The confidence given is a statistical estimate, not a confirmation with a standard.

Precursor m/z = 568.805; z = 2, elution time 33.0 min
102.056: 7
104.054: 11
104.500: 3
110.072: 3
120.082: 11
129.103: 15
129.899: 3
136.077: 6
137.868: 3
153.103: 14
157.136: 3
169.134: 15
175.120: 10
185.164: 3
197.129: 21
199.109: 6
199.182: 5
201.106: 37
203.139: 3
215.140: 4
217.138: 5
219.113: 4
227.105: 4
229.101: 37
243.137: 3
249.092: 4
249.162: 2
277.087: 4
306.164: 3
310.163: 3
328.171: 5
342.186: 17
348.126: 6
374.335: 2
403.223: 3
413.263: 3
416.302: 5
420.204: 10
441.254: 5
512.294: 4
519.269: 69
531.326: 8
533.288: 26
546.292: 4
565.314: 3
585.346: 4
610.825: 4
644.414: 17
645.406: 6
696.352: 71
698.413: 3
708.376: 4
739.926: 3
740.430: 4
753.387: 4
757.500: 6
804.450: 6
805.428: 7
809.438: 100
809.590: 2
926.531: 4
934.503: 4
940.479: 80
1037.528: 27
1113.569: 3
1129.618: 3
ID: VPMLYLNMR 0.99
Molecular formula: C51H85N13O12S2
Monoisotopic mass: 1135.5882 Da
Intensity explained: 71%
Cleavages seen: 8 of 8
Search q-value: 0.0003
From protein: Nicotinate-nucleotide--dimethylbenzimidazole phosphoribosyltransferase (cobT, A0A1M6EZJ1)
Measured neutral mass: 1135.595 Da
Specificity: one end was not made by the enzyme
Residues the ladder does not order: none
Labelled peaks: 104.05 = imm(M); 136.08 = imm(Y); 169.13 = a(2); 175.12 = y(1); 197.13 = b(2); 201.11 = int PM-CO; 229.10 = int PM; 306.16 = y(2); 310.16 = b(3)-H2O; 328.17 = b(3); 342.19 = int PML; 413.26 = a(4); 420.20 = y(3); 441.25 = b(4); 519.27 = y(8)^2; 533.29 = y(4); 696.35 = y(5); 809.44 = y(6); 940.48 = y(7); 1037.53 = y(8)

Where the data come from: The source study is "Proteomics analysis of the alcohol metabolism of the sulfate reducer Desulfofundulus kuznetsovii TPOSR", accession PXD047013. The origin of the sample is Desulfofundulus sp. TPOSR. The peptides come from proteins digested with trypsin. Instrument: Orbitrap Exploris 480, HCD.